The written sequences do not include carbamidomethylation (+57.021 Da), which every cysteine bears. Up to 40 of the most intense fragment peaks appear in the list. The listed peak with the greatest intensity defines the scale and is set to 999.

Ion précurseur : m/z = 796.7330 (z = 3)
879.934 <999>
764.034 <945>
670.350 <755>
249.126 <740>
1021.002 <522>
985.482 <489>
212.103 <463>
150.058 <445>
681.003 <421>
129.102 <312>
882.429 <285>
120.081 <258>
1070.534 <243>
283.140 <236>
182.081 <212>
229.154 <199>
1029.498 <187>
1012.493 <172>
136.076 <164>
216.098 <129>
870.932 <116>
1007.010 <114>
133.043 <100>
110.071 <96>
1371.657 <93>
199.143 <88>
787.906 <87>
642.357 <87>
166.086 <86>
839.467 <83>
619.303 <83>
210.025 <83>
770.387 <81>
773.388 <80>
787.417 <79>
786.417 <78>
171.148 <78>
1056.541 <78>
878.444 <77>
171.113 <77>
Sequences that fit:
#1 VDDRALPDFKGIQTSDPNAVVM 90%
Modifications: none | Calculated monoisotopic mass: 2387.1791 Da | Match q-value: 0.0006 | Protein: Haloacid dehalogenase-like hydrolase domain-containing protein 2 (HDHD2, Q9H0R4) | Location: 94-115 | Observed mass: 2387.177 Da | Peptide ends: one end was not made by the enzyme
Annotation:
- 120.081: imm. F
- 150.058: y_1
- 171.113: internal-GI
- 171.148: internal-VV-CO
- 199.143: internal-VV
- 212.103: internal-PN
- 249.126: y_2
- 283.140: internal-PNA
- 642.357: a_6
- 670.350: b_6
- 770.387: b_14-NH3++
- 870.932: b_16-H2O++
- 879.934: b_16++
- 882.429: b_8
- 985.482: b_18++
- 1021.002: b_19++
- 1029.498: b_9
- 1070.534: b_20++

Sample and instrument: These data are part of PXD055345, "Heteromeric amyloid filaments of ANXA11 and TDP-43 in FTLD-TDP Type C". Organism(s): Homo sapiens. Sample details: material: prefrontal cortex, sarkosyl-insoluble filament extract; clinical group: FTLD-TDP type C; extract: sarkosyl-insoluble, chymotrypsin digest; fraction: 4. The peptides result from digestion with chymotrypsin. Note that the data were acquired on Q Exactive Plus with HCD fragmentation.